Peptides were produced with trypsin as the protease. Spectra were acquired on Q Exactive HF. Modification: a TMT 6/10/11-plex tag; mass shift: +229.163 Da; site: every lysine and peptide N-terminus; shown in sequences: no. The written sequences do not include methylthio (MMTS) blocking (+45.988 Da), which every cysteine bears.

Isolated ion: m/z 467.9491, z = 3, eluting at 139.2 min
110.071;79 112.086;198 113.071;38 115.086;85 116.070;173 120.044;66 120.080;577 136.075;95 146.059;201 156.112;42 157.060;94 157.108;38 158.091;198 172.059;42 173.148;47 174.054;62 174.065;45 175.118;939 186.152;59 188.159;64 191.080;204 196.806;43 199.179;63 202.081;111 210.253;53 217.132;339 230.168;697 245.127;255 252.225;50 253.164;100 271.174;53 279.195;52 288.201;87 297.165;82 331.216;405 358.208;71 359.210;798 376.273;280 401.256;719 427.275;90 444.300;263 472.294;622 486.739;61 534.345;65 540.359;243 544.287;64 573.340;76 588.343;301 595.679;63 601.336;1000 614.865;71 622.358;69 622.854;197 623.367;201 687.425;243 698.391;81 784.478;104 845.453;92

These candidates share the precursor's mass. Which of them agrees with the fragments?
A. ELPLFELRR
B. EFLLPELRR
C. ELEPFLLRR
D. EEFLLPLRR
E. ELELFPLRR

C, i.e. ELEPFLLRR.

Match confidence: very high
Explained peaks:
601.336  b3
175.118  y1
359.210  b1
401.256  y6 2+
230.168  cleaved tag
472.294  b2
120.080  immonium F
331.216  y2
217.132  internal PF-CO
444.300  y3
245.127  internal PF
540.359  y4-NH3
687.425  y5-NH3
112.086  immonium R-NH3
158.091  y1-NH3
784.478  y6-NH3
845.453  b5
427.275  y3-NH3
698.391  b4
573.340  a3
358.208  internal PFL
279.195  y4 2+
157.108  y1-H2O